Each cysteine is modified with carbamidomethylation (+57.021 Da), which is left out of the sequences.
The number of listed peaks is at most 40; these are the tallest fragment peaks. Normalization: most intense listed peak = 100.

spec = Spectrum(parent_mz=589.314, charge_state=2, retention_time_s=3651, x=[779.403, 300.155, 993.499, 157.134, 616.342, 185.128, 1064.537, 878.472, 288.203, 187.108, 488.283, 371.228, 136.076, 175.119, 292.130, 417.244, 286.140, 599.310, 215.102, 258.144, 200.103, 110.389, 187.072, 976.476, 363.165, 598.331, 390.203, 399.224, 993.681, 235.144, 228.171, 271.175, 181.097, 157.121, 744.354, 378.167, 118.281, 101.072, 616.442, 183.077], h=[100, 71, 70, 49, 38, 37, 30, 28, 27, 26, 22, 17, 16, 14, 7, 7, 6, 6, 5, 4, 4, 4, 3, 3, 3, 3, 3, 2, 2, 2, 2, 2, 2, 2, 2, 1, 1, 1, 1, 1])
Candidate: LADVYQAELR
P(correct): 99%
Runners-up: none found
Mods: none
Formula: C52H84N14O17
Calculated mass: 1176.6139 Da
Matched intensity: 97%
Cleavages seen: 9 of 9
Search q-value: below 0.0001
Observed mass: 1176.613 Da
What each peak is:
175.12  y1
288.20  y2
417.24  y3
488.28  y4
616.34  y5
779.40  y6
390.20  y6²⁺
878.47  y7
993.50  y8
1064.54  y9
185.13  b2
300.16  b3
399.22  b4
271.18  y2-NH3
598.33  y5-H2O
599.31  y5-NH3
976.48  y8-NH3
744.35  b7-NH3
157.13  a2
371.23  a4
187.07  int AD
187.11  int DV-CO
200.10  int QA
215.10  int DV
286.14  int ADV
292.13  int YQ
363.17  int YQA
378.17  int DVY
101.07  immonium Q
136.08  immonium Y

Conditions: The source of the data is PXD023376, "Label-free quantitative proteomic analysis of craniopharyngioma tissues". The sample under study is from Homo sapiens. Sample conditions: material: tumor tissue; clinical group: adamantinomatous craniopharyngioma. The digestion used trypsin. Measured on Q Exactive Plus (HCD).